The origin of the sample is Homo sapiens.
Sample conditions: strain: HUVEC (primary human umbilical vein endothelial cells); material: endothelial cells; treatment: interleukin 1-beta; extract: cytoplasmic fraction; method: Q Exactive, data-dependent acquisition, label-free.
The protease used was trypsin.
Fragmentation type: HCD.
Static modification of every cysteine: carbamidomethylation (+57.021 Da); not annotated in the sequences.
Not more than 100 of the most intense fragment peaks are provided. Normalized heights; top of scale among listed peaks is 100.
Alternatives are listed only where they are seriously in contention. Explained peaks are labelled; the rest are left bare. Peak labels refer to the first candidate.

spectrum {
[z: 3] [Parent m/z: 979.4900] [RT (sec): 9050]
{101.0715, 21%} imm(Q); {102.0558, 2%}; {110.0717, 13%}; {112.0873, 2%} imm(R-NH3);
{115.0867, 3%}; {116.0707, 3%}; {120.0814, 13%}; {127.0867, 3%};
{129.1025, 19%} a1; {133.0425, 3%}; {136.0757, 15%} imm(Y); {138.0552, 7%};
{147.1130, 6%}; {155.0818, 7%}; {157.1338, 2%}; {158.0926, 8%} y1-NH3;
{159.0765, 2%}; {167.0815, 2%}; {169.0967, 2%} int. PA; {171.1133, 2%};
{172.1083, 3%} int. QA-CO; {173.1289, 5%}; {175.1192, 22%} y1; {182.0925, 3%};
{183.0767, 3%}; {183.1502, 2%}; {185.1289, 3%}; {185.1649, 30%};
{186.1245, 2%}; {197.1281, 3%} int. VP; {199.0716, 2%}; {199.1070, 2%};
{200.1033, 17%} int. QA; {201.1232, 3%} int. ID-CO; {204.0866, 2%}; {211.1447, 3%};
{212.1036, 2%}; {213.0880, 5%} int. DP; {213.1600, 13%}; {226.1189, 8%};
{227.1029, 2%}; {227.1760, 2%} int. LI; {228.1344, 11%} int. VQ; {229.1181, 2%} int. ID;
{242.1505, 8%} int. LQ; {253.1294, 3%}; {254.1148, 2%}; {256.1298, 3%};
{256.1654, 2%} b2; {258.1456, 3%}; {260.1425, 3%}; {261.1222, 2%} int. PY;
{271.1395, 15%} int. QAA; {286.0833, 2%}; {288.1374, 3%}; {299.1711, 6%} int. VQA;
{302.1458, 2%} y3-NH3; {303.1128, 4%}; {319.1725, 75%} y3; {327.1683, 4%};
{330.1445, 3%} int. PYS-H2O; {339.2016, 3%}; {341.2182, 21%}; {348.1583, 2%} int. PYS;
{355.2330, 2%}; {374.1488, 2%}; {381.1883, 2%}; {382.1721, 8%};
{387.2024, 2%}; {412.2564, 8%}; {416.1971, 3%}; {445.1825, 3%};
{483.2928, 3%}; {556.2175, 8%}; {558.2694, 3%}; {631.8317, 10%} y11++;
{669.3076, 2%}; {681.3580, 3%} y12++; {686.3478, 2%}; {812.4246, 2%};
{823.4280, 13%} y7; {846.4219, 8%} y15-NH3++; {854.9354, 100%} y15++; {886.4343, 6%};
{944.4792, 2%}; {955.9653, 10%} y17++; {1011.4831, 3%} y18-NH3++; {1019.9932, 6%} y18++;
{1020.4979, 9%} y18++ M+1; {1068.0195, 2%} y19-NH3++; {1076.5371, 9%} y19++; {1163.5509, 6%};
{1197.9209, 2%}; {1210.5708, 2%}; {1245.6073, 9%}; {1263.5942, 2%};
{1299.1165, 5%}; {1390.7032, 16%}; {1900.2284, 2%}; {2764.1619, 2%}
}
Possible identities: {"(+43.01)-LVQAAQMLQSDPYSVPARDYLIDGSR": "highly likely"}
Modifications: carbamylation on the N-terminus
Molecular formula: C127H202N36O42S
Share of listed intensity explained: 58%
Measured neutral mass: 2935.448 Da